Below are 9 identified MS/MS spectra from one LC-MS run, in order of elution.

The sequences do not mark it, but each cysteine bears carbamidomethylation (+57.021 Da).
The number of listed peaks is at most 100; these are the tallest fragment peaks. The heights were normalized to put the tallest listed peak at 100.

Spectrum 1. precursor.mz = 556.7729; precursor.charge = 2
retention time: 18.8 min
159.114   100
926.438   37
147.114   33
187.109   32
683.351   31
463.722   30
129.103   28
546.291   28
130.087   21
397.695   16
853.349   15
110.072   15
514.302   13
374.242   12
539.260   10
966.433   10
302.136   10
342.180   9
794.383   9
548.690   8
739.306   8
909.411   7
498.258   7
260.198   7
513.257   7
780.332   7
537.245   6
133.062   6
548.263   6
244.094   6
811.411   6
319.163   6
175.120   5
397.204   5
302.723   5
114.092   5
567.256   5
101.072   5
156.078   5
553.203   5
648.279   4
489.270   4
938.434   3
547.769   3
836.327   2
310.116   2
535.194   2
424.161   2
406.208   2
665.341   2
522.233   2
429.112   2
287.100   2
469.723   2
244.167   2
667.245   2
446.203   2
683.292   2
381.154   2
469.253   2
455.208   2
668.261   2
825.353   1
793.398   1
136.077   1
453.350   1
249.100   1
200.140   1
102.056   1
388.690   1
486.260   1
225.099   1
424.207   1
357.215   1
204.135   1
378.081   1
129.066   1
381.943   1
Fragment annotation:
147.114: y1
260.198: y2
374.242: y3
489.270: y4
546.291: y5
683.351: y6
342.180: y6(2+)
811.411: y7
406.208: y7(2+)
926.438: y8
463.722: y8(2+)
513.257: y9(2+)
187.109: b2
302.136: b3
567.256: b5
739.306: b7
853.349: b8
966.433: b9
129.103: y1-H2O
130.087: y1-NH3
357.215: y3-NH3
665.341: y6-H2O
793.398: y7-H2O
794.383: y7-NH3
397.204: y7-H2O(2+)
397.695: y7-NH3(2+)
909.411: y8-NH3
455.208: y8-NH3(2+)
836.327: b8-NH3
159.114: a2
539.260: a5
825.353: a8
938.434: a9
547.769: prec-H2O(2+)
548.263: prec-NH3(2+)
244.094: DQ internal
287.100: GDN internal
310.116: HGD internal
381.154: DQH internal
424.161: HGDN internal
101.072: Q immonium
110.072: H immonium
Matches:
* SVDQHGDNLK (very strong, 99%)
Chemical formula: C45H73N15O18
Monoisotopic mass: 1111.5258 Da
Matched intensity: 82%
Precursor neutral mass: 1111.531 Da

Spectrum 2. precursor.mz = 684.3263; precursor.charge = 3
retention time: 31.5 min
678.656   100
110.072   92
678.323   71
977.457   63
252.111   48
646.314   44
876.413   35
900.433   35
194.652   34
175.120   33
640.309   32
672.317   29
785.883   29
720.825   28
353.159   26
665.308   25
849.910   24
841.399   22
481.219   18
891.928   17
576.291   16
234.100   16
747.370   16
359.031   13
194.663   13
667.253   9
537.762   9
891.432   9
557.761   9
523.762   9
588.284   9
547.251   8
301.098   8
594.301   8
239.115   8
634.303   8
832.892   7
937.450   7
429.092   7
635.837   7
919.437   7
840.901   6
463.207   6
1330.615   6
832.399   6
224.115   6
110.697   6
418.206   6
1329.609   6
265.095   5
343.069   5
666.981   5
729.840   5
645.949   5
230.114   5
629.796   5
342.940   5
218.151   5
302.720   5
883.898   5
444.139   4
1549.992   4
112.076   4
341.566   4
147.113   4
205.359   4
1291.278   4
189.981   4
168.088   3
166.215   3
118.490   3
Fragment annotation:
175.120: y1
418.206: y3
547.251: y4
646.314: y5
747.370: y6
876.413: y7
977.457: y8
557.761: y9(2+)
629.796: y11(2+)
1329.609: y12
665.308: y12(2+)
785.883: y14(2+)
849.910: y15(2+)
900.433: y16(2+)
252.111: b3
353.159: b4
481.219: b5
594.301: b6
937.450: b10
537.762: b11(2+)
588.284: b12(2+)
720.825: y13-NH3(2+)
840.901: y15-H2O(2+)
841.399: y15-NH3(2+)
891.432: y16-H2O(2+)
891.928: y16-NH3(2+)
234.100: b3-H2O
463.207: b5-H2O
576.291: b6-H2O
919.437: b10-H2O
224.115: a3
678.323: prec-H2O(3+)
678.656: prec-NH3(3+)
230.114: TQ internal
239.115: HT internal
110.072: H immonium
1330.615: y12 isotope
Matches:
* GGHTQIQAGSHTETVEQDR (very strong, 99%)
Chemical formula: C82H131N29O33
Monoisotopic mass: 2049.9464 Da
Matched intensity: 76%
Precursor neutral mass: 2049.957 Da

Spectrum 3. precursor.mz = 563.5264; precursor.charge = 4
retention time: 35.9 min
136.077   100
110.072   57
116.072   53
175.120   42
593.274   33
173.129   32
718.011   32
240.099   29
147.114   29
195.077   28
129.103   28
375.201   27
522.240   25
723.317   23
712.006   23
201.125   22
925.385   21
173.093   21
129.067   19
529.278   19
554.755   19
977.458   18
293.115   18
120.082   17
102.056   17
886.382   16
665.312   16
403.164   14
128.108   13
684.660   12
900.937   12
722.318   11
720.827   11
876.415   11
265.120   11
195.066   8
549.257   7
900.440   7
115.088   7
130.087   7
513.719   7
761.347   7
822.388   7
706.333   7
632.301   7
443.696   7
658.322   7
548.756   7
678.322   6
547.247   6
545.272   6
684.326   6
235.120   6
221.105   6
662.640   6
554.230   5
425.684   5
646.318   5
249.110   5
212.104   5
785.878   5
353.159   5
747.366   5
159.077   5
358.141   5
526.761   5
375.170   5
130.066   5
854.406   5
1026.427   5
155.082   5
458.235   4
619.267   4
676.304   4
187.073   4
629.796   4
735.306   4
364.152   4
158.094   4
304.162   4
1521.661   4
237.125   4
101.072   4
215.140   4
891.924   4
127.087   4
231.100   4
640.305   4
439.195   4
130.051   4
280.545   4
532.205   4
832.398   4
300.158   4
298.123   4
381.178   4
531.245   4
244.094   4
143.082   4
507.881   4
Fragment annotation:
175.120: y1
547.247: y4
646.318: y5
747.366: y6
876.415: y7
977.458: y8
629.796: y11(2+)
665.312: y12(2+)
785.878: y14(2+)
900.440: y16(2+)
684.326: y19(3+)
718.011: y20(3+)
201.125: b2
158.094: y1-NH3
265.120: y4-H2O(2+)
548.756: y9-H2O(2+)
549.257: y9-NH3(2+)
720.827: y13-NH3(2+)
891.924: y16-NH3(2+)
173.129: a2
353.159: TGGH internal
101.072: Q immonium
102.056: E immonium
110.072: H immonium
684.660: y19(3+) isotope
900.937: y16(2+) isotope
Matches:
* VTGGHTQIQAGSHTETVEQDR (very strong, 99%)
Chemical formula: C91H147N31O36
Monoisotopic mass: 2250.0625 Da
Matched intensity: 30%
Precursor neutral mass: 2250.076 Da

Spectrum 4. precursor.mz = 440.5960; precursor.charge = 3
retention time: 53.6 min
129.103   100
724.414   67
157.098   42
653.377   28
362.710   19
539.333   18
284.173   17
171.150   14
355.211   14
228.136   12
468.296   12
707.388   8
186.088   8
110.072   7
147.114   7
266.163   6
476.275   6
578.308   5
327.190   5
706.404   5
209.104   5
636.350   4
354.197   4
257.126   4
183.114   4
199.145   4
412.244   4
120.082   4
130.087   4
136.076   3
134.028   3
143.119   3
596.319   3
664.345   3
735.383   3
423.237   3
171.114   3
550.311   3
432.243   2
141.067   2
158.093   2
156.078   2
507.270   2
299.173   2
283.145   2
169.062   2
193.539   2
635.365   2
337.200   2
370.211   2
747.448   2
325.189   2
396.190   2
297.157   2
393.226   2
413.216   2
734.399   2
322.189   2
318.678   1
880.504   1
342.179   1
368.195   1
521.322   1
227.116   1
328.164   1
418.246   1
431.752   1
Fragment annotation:
147.114: y1
284.173: y2
355.211: y3
468.296: y4
539.333: y5
653.377: y6
327.190: y6(2+)
724.414: y7
362.710: y7(2+)
412.244: y8(2+)
880.504: y9
476.275: y10(2+)
171.114: b1
129.103: y1-H2O
130.087: y1-NH3
266.163: y2-H2O
337.200: y3-H2O
636.350: y6-NH3
318.678: y6-NH3(2+)
707.388: y7-NH3
354.197: y7-NH3(2+)
432.243: y9-NH3(2+)
143.119: a1
157.098: GV internal
158.093: AN-CO internal
171.150: VV-CO internal
186.088: AN internal
199.145: VV internal
209.104: AH internal
228.136: VAG internal
257.126: ANA internal
299.173: NAL internal
322.189: LAH internal
342.179: GVAN internal
370.211: ANAL internal
393.226: ALAH internal
110.072: H immonium
Matches:
* [+42.0106]-KVVAGVANALAHK (strong, 90%)
Chemical formula: C59H102N18O16
Monoisotopic mass: 1318.7721 Da
Matched intensity: 86%
Precursor neutral mass: 1318.766 Da

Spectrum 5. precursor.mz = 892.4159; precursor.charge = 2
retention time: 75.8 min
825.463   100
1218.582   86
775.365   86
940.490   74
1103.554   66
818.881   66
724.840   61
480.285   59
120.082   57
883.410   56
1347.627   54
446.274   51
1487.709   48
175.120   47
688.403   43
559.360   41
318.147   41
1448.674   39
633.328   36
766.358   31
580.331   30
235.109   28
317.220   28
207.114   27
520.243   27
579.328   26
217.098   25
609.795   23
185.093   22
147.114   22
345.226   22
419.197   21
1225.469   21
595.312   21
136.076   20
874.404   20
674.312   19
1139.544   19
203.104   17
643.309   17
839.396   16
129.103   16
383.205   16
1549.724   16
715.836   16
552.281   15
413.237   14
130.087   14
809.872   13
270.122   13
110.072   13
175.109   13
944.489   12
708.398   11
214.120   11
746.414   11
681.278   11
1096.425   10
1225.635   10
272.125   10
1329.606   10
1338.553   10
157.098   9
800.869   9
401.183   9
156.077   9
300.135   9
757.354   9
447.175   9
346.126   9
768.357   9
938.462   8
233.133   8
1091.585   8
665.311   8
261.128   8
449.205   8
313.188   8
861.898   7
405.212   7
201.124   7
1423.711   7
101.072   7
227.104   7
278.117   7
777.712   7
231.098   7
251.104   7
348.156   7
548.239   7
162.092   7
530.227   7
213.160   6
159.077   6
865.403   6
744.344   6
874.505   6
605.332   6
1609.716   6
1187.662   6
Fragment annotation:
175.120: y1
345.226: y3
446.274: y4
559.360: y5
688.403: y6
825.463: y7
413.237: y7(2+)
940.490: y8
1103.554: y9
552.281: y9(2+)
1218.582: y10
609.795: y10(2+)
1347.627: y11
674.312: y11(2+)
1448.674: y12
724.840: y12(2+)
1549.724: y13
775.365: y13(2+)
818.881: y14(2+)
235.109: b2
681.278: b6
1096.425: b9
1225.469: b10
1338.553: b11
1609.716: b14
1329.606: y11-H2O
665.311: y11-H2O(2+)
715.836: y12-H2O(2+)
766.358: y13-H2O(2+)
809.872: y14-H2O(2+)
217.098: b2-H2O
318.147: b3-H2O
419.197: b4-H2O
548.239: b5-H2O
207.114: a2
883.410: prec-H2O(2+)
159.077: TG internal
175.109: TT-CO internal
185.093: TT-H2O internal
203.104: TT internal
231.098: TE internal
346.126: TED internal
447.175: TTED internal
110.072: H immonium
120.082: F immonium
136.076: Y immonium
Matches:
* FSTTEDYDHEITGLR (very strong, 99%)
Chemical formula: C77H114N20O29
Monoisotopic mass: 1782.8061 Da
Matched intensity: 66%
Precursor neutral mass: 1782.817 Da

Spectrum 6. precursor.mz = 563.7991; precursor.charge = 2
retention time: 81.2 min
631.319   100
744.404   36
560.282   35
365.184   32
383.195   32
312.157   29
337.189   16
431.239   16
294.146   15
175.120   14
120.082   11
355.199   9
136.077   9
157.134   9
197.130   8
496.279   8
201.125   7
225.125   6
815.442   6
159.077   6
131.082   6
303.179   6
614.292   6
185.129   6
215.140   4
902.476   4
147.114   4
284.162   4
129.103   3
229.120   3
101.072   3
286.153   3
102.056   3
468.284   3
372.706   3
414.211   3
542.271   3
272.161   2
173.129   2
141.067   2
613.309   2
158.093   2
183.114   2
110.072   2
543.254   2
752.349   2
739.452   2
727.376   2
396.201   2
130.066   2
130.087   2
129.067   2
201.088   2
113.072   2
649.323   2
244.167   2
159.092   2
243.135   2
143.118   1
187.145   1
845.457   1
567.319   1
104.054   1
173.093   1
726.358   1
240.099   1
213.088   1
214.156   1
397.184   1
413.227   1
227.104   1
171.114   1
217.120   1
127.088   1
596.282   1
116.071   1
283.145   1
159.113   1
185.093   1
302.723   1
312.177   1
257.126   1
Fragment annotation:
175.120: y1
303.179: y2
431.239: y3
560.282: y4
631.319: y5
744.404: y6
372.706: y6(2+)
815.442: y7
902.476: y8
225.125: b2
312.157: b3
383.195: b4
496.279: b5
567.319: b6
158.093: y1-NH3
286.153: y2-NH3
413.227: y3-H2O
414.211: y3-NH3
542.271: y4-H2O
543.254: y4-NH3
613.309: y5-H2O
614.292: y5-NH3
727.376: y6-NH3
294.146: b3-H2O
365.184: b4-H2O
197.130: a2
284.162: a3
355.199: a4
468.284: a5
131.082: SA-CO internal
141.067: SA-H2O internal
157.134: AL-CO internal
159.077: SA internal
173.093: AE-CO internal
173.129: LS-CO internal
183.114: LS-H2O internal
185.129: AL internal
201.088: AE internal
201.125: LS internal
257.126: QQ internal
272.161: LSA internal
101.072: Q immonium
102.056: E immonium
Matches:
* [-17.0265]-QLSALAEQQR (very strong, 99%)
Chemical formula: C47H79N15O17
Monoisotopic mass: 1125.5778 Da
Matched intensity: 82%
Precursor neutral mass: 1125.584 Da

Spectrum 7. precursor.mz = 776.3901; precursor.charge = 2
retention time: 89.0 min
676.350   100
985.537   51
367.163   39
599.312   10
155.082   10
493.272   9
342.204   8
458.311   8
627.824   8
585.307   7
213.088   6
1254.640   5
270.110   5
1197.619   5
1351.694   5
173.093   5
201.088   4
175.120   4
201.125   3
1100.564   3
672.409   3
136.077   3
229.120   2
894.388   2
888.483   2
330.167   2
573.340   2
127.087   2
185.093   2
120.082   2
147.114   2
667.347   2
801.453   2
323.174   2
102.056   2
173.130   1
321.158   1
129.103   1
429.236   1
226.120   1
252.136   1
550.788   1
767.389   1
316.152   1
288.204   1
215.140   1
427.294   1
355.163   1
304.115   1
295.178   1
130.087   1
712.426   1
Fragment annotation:
175.120: y1
288.204: y2
458.311: y4
573.340: y5
672.409: y6
801.453: y7
888.483: y8
985.537: y9
493.272: y9(2+)
1100.564: y10
550.788: y10(2+)
1197.619: y11
599.312: y11(2+)
1254.640: y12
627.824: y12(2+)
1351.694: y13
676.350: y13(2+)
201.088: b2
355.163: b4
667.347: y13-H2O(2+)
173.093: a2
767.389: prec-H2O(2+)
127.087: PG-CO internal
155.082: PG internal
185.093: PS internal
201.125: EV-CO internal
213.088: PD internal
229.120: EV internal
252.136: PGP internal
270.110: GPD internal
316.152: SEV internal
367.163: PGPD internal
102.056: E immonium
Matches:
* AEPGPDPSEVDGLLR (very strong, 99%)
Chemical formula: C66H106N18O25
Monoisotopic mass: 1550.7577 Da
Matched intensity: 88%
Precursor neutral mass: 1550.766 Da

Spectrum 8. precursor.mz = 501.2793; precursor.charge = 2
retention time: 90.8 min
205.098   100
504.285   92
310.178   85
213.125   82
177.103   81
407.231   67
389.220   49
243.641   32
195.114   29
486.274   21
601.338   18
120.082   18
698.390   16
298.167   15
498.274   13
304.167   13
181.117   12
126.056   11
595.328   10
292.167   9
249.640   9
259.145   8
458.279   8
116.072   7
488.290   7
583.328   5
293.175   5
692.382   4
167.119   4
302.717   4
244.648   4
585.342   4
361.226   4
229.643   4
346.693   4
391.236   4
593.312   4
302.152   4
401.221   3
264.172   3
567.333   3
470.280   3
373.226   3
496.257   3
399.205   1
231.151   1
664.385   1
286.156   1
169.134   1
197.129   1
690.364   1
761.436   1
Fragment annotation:
116.072: y1
213.125: y2
310.178: y3
407.231: y4
504.285: y5
601.338: y6
698.390: y7
304.167: b2
401.221: b3
498.274: b4
595.328: b5
692.382: b6
195.114: y2-H2O
292.167: y3-H2O
389.220: y4-H2O
286.156: b2-H2O
373.226: a3
470.280: a4
567.333: a5
664.385: a6
486.274: PPPPP internal
583.328: PPPPPP internal
120.082: F immonium
Matches:
* [+43.0058]-LFPPPPPPP (very strong, 99%)
Chemical formula: C51H72N10O11
Monoisotopic mass: 1000.5382 Da
Matched intensity: 62%
Precursor neutral mass: 1000.544 Da

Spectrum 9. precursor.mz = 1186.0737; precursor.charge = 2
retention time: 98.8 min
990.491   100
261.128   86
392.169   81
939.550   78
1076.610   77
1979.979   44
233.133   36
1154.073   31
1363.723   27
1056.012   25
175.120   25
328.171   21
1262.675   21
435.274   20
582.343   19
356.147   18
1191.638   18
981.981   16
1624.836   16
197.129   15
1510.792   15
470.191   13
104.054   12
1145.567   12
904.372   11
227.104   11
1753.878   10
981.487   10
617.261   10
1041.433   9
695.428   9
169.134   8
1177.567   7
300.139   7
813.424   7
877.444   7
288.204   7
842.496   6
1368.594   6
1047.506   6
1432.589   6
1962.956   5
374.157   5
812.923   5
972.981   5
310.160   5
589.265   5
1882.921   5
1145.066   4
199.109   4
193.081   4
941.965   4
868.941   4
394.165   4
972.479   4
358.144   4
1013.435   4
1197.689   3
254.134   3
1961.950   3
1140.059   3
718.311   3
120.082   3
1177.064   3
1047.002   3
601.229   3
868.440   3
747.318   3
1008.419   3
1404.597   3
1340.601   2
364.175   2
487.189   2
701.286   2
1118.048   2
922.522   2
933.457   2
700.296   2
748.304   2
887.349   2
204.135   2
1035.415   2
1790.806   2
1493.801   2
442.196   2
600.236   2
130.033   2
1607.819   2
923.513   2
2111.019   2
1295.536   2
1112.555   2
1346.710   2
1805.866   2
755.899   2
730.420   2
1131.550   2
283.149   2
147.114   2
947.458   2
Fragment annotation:
175.120: y1
288.204: y2
435.274: y3
582.343: y4
695.428: y5
842.496: y6
939.550: y7
1076.610: y8
1191.638: y9
1262.675: y10
1363.723: y11
1510.792: y12
755.899: y12(2+)
1624.836: y13
812.923: y13(2+)
1753.878: y14
877.444: y14(2+)
1882.921: y15
941.965: y15(2+)
1979.979: y16
990.491: y16(2+)
2111.019: y17
1056.012: y17(2+)
1112.555: y18(2+)
261.128: b2
392.169: b3
1008.419: b8
1295.536: b11
1432.589: b12
922.522: y7-NH3
1607.819: y13-NH3
868.440: y14-H2O(2+)
933.457: y15-NH3(2+)
1961.950: y16-H2O
1962.956: y16-NH3
981.487: y16-H2O(2+)
981.981: y16-NH3(2+)
1047.002: y17-H2O(2+)
1047.506: y17-NH3(2+)
197.129: b2-CH4SO
328.171: b3-CH4SO
374.157: b3-H2O
1368.594: b12-CH4SO
233.133: a2
364.175: a3
1404.597: a12
1154.073: prec-CH4SO(2+)
1177.064: prec-H2O(2+)
1177.567: prec-NH3(2+)
199.109: PE-CO internal
227.104: PE internal
356.147: PEE internal
358.144: MPE internal
470.191: PEEN internal
487.189: MPEE internal
617.261: PEENF internal
718.311: PEENFT internal
104.054: M immonium
120.082: F immonium
813.424: y13(2+) isotope
868.941: y14-H2O(2+) isotope
Matches:
* M[+15.9949]LMPEENFTADHPFLFFIR (very strong, 99%)
Chemical formula: C111H159N25O29S2
Monoisotopic mass: 2370.1177 Da
Matched intensity: 88%
Precursor neutral mass: 2370.133 Da

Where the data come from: Sampled organism(s): Homo sapiens. Conditions of this sample: material: saliva; clinical group: healthy; fraction: 3. The spectra were recorded with HCD fragmentation.